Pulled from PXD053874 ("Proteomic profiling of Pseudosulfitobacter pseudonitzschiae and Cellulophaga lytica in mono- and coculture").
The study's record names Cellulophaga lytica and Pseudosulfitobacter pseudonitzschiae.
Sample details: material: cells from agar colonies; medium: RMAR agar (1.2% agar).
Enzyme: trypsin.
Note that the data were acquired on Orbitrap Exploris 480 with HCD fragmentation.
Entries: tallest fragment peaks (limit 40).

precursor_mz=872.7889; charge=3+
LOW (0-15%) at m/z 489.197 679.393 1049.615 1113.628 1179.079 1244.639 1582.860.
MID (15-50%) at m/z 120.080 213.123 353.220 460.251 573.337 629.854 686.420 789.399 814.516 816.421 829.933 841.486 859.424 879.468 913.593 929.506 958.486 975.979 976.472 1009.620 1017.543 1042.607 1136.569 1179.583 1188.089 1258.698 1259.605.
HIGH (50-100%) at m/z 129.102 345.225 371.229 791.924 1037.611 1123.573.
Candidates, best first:
#1 KIEPDFEVGEDVSEEVKLIDLGR: 0.99
Chemical formula: C115H186N28O41 | Theoretical neutral mass: 2615.3330 Da | Error: +4.5 ppm | Explained intensity: 53% | Cleavages seen: 14 of 22 | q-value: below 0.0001 | Observed mass: 2615.345 Da
Ions assigned:
120.080  imm. F
345.225  y3
353.220  b3-H2O
371.229  b3
460.251  y4
489.197  internal EPDF
573.337  y5
629.854  y11++
679.393  y12++
686.420  y6
814.516  y7
829.933  y15++
859.424  b7
879.468  y16++
913.593  y8
958.486  b8
1017.543  y18++
1123.573  y20++
1136.569  b20++
1179.079  y21-H2O++
1179.583  y21-NH3++
1188.089  y21++
1244.639  y22++
1258.698  y11